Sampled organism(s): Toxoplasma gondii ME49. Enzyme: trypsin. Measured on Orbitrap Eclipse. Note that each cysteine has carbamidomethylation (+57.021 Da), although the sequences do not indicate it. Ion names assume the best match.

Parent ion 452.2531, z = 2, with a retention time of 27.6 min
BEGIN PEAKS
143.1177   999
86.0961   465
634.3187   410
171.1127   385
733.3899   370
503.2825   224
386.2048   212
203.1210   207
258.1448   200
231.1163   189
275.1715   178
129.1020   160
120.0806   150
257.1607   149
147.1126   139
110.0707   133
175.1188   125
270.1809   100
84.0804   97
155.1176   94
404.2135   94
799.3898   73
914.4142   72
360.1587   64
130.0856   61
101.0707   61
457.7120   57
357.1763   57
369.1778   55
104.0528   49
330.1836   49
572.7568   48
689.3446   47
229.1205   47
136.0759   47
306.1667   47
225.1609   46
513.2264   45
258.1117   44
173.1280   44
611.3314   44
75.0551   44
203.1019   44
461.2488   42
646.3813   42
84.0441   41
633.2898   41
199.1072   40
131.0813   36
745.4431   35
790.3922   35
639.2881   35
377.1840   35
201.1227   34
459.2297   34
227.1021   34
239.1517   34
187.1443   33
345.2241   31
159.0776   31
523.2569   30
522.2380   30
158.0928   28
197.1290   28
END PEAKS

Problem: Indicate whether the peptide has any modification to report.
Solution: Nope.

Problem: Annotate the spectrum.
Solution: y1 +K 147.1126, y2 +Q 275.1715, y3 +E 404.2135, y4 +V 503.2825, y5 +M 634.3187, y6 +V 733.3899, b2 +GI 171.1127, b3 +V 270.1809, y1-H2O 129.1020, y1-NH3 130.0856, y2-H2O 257.1607, y2-NH3 258.1448, y3-H2O 386.2048, a2 143.1177, VM-CO internal 203.1210, VM internal 231.1163, VMV internal 330.1836, VEQ internal 357.1763, MVE internal 360.1587, VMVE internal 459.2297, imm E-H2O 84.0441, imm K-NH3 84.0804, imm L/I 86.0961, imm Q 101.0707, imm M 104.0528

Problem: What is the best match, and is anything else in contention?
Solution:
* GIVMVEQK (prob. 0.99)

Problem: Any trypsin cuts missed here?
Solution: No.

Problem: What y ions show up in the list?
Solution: y1, y2, y3, y4, y5 and y6.

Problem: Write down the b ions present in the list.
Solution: b2 and b3.